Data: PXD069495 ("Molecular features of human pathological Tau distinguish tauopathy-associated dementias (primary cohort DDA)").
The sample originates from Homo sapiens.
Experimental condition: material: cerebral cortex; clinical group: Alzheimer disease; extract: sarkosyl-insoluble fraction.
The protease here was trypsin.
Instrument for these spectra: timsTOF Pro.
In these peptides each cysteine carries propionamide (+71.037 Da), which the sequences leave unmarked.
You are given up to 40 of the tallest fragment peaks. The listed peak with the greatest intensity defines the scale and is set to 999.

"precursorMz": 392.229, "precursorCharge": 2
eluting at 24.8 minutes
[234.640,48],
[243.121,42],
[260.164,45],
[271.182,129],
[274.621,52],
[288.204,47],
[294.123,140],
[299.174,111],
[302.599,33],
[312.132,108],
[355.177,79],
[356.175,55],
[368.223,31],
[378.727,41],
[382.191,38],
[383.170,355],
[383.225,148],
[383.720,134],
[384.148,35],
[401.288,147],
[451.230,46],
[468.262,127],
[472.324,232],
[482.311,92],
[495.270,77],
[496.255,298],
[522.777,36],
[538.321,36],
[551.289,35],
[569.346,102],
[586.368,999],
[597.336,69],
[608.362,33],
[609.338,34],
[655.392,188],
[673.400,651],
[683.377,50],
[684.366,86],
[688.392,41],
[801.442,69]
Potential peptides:
1. HSSALLR | 80%
Explained peaks: 271.182 [y2-NH3]; 288.204 [y2]; 294.123 [b3-H2O]; 312.132 [b3]; 355.177 [a4]; 383.170 [b4]; 383.225 [p-H2O++]; 383.720 [p-NH3++]; 401.288 [y3]; 468.262 [a5]; 472.324 [y4]; 496.255 [b5]; 609.338 [b6]